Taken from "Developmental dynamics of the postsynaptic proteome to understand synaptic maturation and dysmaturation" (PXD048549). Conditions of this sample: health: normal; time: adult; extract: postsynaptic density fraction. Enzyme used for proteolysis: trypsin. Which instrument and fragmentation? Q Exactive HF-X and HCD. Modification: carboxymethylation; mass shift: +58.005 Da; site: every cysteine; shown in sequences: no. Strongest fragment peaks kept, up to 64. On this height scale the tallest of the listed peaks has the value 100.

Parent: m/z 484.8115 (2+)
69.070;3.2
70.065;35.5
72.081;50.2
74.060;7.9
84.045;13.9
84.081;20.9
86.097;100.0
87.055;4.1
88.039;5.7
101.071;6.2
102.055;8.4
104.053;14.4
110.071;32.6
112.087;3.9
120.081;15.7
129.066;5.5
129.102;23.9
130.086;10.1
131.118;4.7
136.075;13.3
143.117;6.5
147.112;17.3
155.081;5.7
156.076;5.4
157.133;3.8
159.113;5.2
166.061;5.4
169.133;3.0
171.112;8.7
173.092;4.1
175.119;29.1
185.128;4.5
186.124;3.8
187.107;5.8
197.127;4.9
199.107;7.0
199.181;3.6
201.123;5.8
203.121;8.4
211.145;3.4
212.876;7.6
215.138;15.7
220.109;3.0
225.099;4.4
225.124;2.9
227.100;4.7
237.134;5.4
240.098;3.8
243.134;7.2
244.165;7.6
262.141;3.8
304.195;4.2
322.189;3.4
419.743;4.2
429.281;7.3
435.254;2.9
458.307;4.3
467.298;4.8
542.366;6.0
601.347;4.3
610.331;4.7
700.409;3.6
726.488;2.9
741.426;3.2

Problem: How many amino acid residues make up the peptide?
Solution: Length: 9 residues.

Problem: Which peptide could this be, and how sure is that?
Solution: ELALLGKPK, 98%

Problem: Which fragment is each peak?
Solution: 147.112 y1; 244.165 y2; 429.281 y4; 542.366 y5; 726.488 y7; 243.134 b2; 129.102 y1-18; 130.086 y1-17; 225.124 b2-18; 102.055 a1; 215.138 a2; 70.065 imm. P; 84.045 imm. E-18; 84.081 imm. K-17; 86.097 imm. L/I

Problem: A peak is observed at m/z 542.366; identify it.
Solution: The identity of the m/z 542.366 peak is y5: the last 5 residues (LGKPK), charge 1+.

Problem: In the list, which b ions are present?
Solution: b2.

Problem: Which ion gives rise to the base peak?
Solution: For m/z 86.097, the assignment is imm. L/I: the immonium ion of leucine or isoleucine.

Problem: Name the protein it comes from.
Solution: Transcription factor A, mitochondrial (TFAM, F6QBQ9, Callithrix jacchus), residues 148 to 156.